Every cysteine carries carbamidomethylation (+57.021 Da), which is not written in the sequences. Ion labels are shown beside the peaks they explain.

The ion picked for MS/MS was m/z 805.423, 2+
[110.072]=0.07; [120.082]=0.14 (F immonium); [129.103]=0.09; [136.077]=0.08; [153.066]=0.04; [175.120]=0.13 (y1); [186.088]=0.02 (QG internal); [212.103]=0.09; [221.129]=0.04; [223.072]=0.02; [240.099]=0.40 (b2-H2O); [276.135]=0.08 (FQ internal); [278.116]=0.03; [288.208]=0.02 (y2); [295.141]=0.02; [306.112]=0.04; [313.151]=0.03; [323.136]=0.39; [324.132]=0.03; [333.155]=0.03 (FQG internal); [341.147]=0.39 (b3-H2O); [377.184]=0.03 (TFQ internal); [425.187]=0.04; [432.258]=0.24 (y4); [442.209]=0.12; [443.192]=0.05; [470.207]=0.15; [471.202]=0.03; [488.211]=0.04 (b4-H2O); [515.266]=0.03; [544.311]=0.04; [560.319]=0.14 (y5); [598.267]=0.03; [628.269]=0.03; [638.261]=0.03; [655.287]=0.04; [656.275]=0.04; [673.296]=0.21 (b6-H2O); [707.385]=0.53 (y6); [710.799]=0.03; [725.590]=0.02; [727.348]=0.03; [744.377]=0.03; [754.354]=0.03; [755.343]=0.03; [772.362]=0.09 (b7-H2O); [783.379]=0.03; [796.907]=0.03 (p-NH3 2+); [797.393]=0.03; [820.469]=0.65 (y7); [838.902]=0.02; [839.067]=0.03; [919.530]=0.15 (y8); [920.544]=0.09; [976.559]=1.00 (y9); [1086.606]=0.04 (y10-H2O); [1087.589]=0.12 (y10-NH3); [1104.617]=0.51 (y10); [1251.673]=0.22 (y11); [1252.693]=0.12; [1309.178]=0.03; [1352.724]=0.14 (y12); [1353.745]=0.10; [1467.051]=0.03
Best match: (ac)-TNTFQGVIFQGSIR (firm, 99%)
Share of listed intensity explained: 71%
Source protein: Uncharacterized protein KIAA0930 (KIAA0930, Q6ICG6)
Location: 195-208
Precursor neutral mass: 1608.831 Da
Order not fixed by the main ion series: T1-N2, G11-S12

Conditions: The sample material stems from Homo sapiens. Enzyme used for proteolysis: trypsin. Precursors were fragmented using HCD.